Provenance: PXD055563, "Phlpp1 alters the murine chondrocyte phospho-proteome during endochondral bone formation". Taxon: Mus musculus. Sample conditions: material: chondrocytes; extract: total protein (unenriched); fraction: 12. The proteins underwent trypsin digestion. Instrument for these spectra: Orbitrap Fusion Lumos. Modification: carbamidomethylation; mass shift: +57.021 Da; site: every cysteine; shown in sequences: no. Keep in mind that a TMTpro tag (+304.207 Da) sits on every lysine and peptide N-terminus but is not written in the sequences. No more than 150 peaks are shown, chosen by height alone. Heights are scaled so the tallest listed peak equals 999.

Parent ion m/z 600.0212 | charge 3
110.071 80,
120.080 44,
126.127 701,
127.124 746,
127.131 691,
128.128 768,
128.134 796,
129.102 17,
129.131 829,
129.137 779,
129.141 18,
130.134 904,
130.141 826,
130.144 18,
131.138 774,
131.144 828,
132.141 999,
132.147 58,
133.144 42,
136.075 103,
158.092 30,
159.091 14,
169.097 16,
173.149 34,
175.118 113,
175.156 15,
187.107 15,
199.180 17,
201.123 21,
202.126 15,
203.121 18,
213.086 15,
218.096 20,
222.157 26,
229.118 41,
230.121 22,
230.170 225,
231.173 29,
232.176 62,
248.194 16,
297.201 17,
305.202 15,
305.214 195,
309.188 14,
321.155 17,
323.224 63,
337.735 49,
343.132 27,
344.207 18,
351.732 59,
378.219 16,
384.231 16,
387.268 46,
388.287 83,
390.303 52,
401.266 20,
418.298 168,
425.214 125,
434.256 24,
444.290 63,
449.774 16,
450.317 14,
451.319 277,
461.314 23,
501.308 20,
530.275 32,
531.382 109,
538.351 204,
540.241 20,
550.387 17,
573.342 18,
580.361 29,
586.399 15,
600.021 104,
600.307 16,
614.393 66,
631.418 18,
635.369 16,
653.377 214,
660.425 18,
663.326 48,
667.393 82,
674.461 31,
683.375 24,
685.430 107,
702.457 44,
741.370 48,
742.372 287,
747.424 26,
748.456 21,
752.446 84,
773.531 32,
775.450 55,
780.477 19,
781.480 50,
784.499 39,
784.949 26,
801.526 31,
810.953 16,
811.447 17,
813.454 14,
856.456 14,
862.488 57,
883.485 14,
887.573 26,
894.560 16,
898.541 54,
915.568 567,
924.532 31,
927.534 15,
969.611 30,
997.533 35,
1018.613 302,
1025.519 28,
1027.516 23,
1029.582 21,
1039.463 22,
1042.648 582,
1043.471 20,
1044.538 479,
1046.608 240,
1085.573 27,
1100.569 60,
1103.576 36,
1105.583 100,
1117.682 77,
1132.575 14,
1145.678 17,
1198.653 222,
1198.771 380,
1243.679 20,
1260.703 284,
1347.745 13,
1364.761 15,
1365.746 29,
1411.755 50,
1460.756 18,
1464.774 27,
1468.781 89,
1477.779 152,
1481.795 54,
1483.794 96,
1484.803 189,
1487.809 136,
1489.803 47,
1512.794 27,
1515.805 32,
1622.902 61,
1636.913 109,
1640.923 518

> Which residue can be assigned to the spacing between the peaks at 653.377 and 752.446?
The separation is 99.069, consistent with valine (V) at residue mass 99.068.

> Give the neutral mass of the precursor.
1797.042 Da, calculated as (m/z − 1.00728) × 3.

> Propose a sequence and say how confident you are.
RGLAVNMVDSK, 0.99

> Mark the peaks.
y1	451.319
y2	538.351
y3	653.377
y4	752.446
y5	883.485
y6	997.533
b1	461.314
b3	631.418
b4	702.457
b4^2+	351.732
b5	801.526
b5^2+	401.266
b6	915.568
b7	1046.608
b8	1145.678
b8^2+	573.342
b9	1260.703
b10	1347.745
y3-18	635.369
b2-17	501.308
b3-17	614.393
b4-17	685.430
b5-17	784.499
b6-17	898.541
b6-17^2+	449.774
b7-17	1029.582
b9-17	1243.679
a4	674.461
a5	773.531
a6	887.573
a7	1018.613
a8	1117.682
parent^3+	600.021
cleaved tag	305.214
tag reporter	126.127
tag reporter	127.124
tag reporter	127.131
tag reporter	128.128
tag reporter	128.134
tag reporter	129.131
tag reporter	129.137
tag reporter	129.141
tag reporter	130.134
tag reporter	130.141
tag reporter	130.144
tag reporter	131.138
tag reporter	131.144
tag reporter	132.141
tag reporter	132.147
tag reporter	133.144

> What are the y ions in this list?
y1, y2, y3, y4, y5 and y6.